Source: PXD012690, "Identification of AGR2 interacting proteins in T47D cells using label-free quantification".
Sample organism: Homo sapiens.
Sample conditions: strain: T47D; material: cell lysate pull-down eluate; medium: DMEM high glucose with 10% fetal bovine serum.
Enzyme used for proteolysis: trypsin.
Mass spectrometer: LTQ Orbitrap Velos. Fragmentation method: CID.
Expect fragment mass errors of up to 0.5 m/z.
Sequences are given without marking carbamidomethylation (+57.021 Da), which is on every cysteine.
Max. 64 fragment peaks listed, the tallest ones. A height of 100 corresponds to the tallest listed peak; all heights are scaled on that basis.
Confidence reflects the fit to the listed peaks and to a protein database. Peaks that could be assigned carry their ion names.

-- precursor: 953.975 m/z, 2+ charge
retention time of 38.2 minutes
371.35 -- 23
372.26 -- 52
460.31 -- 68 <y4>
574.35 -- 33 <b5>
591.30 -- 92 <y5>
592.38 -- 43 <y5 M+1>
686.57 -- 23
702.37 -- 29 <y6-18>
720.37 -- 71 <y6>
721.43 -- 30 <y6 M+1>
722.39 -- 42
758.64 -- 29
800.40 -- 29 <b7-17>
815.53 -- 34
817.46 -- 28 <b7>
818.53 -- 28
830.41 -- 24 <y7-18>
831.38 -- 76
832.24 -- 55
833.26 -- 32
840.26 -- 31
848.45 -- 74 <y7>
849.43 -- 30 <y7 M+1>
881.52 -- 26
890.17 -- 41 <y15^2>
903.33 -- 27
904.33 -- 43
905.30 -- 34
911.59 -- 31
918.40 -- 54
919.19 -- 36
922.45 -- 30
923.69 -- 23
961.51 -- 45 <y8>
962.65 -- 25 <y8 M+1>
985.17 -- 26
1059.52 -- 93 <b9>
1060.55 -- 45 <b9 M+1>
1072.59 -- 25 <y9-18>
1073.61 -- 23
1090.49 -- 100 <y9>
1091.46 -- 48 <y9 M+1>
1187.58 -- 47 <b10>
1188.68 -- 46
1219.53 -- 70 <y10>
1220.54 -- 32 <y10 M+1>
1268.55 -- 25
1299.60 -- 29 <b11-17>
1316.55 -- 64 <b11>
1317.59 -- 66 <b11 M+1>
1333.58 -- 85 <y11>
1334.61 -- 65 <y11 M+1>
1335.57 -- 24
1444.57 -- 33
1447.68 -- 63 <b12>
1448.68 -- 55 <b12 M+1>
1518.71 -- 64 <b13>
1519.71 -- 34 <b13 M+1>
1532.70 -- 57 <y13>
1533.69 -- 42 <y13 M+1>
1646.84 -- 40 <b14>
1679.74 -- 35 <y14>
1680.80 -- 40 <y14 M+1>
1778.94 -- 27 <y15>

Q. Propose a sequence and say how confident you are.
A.
1. KVFAQNEEIQEMAQNK, 99%

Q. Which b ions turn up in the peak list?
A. b5, b7, b9, b10, b11, b12, b13 and b14.

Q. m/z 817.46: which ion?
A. Ion: b7. m/z: 817.46. Corresponds to the first 7 residues (KVFAQNE), charge 1+.

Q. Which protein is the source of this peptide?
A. Anterior gradient protein 3 (AGR3, Q8TD06), residues 79 to 94.

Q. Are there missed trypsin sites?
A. n = 1; after K1.